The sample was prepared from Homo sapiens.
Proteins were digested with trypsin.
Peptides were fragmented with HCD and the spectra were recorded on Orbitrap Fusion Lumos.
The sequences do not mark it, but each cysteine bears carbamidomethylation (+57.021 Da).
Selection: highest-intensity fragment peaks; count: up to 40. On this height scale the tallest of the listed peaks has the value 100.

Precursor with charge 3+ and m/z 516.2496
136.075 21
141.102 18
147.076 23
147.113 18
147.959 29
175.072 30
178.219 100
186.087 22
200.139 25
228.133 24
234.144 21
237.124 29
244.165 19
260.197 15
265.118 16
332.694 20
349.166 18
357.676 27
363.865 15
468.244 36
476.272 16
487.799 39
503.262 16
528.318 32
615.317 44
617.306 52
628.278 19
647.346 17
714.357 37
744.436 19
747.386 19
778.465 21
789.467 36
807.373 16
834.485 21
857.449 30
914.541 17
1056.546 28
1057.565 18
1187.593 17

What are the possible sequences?
SSGQMAQK(+114.04)FSFSK
Confidence: 0.99

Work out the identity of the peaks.
a2 147.076; y1 147.113; b2 175.072; y2 234.144; y4 468.244; y5 615.317; y6 857.449; y8 1056.546; y9 1187.593